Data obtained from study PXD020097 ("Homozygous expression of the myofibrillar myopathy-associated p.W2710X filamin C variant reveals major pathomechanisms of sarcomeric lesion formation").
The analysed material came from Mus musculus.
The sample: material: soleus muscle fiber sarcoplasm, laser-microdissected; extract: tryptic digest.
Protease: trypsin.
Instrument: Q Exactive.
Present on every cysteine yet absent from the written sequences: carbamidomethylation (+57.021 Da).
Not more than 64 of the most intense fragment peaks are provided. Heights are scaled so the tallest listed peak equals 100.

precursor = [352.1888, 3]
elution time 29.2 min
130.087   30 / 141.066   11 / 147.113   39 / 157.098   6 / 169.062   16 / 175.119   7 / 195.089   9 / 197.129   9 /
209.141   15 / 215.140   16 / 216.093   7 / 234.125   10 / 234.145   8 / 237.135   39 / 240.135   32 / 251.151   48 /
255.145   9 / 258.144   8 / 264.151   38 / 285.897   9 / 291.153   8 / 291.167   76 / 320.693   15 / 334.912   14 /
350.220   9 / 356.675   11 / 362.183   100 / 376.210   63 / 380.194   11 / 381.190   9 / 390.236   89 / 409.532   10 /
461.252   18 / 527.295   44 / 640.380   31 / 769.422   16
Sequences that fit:
* EGVELHVGSK (almost certain, 99%)
Modifications: none
Intensity explained: 81%
Bonds covered: 7 of 9
Source protein: Obscurin (Obscn, A2AAJ9)
Position in protein: 5050-5059
Organism: Mus musculus
Stretches of unproven order: E1-V3
Fragment ions: 147.113 (y1), 234.145 (y2), 291.167 (y3), 390.236 (y4), 527.295 (y5), 264.151 (y5^2), 640.380 (y6), 320.693 (y6^2), 769.422 (y7), 130.087 (y1-NH3), 255.145 (y5-H2O^2), 376.210 (y7-H2O^2), 169.062 (b2-H2O), 258.144 (a3), 157.098 (internal GV), 209.141 (internal HV-CO), 237.135 (internal HV), 251.151 (internal LH), 350.220 (internal LHV), 362.183 (internal ELH-H2O), 380.194 (internal ELH), 381.190 (internal HVGS)